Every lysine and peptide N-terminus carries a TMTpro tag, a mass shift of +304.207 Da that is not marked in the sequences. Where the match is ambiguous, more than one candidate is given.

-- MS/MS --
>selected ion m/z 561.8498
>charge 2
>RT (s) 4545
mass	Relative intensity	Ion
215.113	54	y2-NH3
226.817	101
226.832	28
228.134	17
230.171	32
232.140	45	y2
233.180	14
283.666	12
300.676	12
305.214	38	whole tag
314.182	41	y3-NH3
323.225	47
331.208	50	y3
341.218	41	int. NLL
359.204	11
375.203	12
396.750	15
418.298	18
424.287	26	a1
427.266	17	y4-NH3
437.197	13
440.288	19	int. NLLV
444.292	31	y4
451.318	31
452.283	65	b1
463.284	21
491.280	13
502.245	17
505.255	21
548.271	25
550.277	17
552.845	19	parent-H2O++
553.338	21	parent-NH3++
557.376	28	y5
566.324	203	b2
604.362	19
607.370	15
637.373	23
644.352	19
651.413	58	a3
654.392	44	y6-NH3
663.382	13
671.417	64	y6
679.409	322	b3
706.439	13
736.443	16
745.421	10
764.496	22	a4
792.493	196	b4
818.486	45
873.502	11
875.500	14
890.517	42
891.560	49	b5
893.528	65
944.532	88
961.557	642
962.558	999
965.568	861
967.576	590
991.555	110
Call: FNLLVGR
Confidence: near certain
Could also be: none
Mods: only the fixed ones
Elemental formula: C46[13C]7H88N12[15N]2O12
Precursor mass error: -2.8 ppm
Backbone bonds with an ion: 5 of 6
Source protein: Tyrosine--tRNA ligase (tyrS, Q6MNQ2)
Protein's organism: Bdellovibrio bacteriovorus
Observed mass: 1121.685 Da
Residues whose order the peaks leave open: G6-R7

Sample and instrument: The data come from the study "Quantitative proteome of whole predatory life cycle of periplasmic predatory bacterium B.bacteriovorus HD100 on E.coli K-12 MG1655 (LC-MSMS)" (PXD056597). Organism of origin: Bdellovibrio bacteriovorus HD100. Experimental condition: strain: HD100 and K-12 MG1655; material: cell pellet; genotype: wild type; medium: Ca/HEPES buffer. Enzyme: trypsin. Acquisition was done on Orbitrap Fusion Lumos.